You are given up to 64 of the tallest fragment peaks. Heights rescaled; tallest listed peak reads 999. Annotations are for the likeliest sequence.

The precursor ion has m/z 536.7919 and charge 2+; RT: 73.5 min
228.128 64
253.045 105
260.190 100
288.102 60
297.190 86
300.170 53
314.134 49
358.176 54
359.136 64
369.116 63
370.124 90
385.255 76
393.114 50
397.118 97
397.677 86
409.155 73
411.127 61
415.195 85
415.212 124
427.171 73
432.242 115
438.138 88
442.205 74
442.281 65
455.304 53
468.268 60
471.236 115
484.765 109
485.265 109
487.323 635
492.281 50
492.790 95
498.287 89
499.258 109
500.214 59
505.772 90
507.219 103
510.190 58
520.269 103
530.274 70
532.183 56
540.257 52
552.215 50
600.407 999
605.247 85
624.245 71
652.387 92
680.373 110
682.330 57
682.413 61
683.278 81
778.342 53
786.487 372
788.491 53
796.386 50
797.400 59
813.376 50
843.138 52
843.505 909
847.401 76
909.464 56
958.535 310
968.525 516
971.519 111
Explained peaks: 487.323 -> y4, 600.407 -> y5 +L, 786.487 -> y6 +W, 843.505 -> y7 +G, 958.535 -> y8 +D, 683.278 -> b6-NH3, 300.170 -> int. WL, 359.136 -> int. DGW, 471.236 -> int. GWLN
Best match: NDGWLNILK (confidence 0.99)
Chemical formula: C49H77N13O14
Calculated mass: 1071.5713 Da
Mass error: -1.9 ppm
Explained intensity: 43%
Protein match: Polygalacturonase-like protein Glycoside hydrolase family 28 (Fjoh_4088, A5FCH6)
Position in protein: 20-28
Measured neutral mass: 1071.569 Da
Cleavage: one end was not made by the enzyme
Residues whose order the peaks leave open: N6-K9

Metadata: Sampled organism(s): Flavobacterium johnsoniae. The sample: medium: CYE medium. Proteins were subjected to digestion with trypsin. The data come from timsTOF Pro.